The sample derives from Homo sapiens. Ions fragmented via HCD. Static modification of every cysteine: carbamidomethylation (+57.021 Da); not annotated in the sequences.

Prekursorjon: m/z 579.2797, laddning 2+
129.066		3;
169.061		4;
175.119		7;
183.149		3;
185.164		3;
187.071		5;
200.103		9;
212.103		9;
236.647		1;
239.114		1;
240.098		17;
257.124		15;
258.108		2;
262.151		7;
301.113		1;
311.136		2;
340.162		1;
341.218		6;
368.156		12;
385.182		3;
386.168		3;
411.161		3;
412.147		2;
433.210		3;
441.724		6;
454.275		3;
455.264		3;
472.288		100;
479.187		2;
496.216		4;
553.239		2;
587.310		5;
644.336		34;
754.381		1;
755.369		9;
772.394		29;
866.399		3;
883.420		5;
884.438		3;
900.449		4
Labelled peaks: {"y1": 175.119, "y2": 262.151, "y4": 472.288, "y5": 587.310, "y6": 644.336, "y7": 772.394, "y8": 900.449, "b2": 187.071, "b3": 258.108, "b4": 386.168, "y4-H2O": 454.275, "y4-NH3": 455.264, "y7-H2O": 754.381, "y7-NH3": 755.369, "y8-NH3": 883.420, "y8-H2O++": 441.724, "b2-H2O": 169.061, "b3-H2O": 240.098, "b4-H2O": 368.156, "b5-H2O": 496.216, "b6-H2O": 553.239, "internal GA": 129.066, "internal AQ": 200.103, "internal QQ": 257.124, "internal QGD": 301.113, "internal GAQQ": 385.182}
Possible sequences:
#1 EGAQQGDPLSR (confidence 0.99)
Molecular formula: C46H76N16O19
Theoretical neutral mass: 1156.5473 Da
Explained intensity: 87%
Protein match: N-acetyl-D-glucosamine kinase (NAGK, Q9UJ70)
Protein positions: 222-232
Species: Homo sapiens
Measured neutral mass: 1156.545 Da
Order not shown by the fragments: E1-G2, P8-L9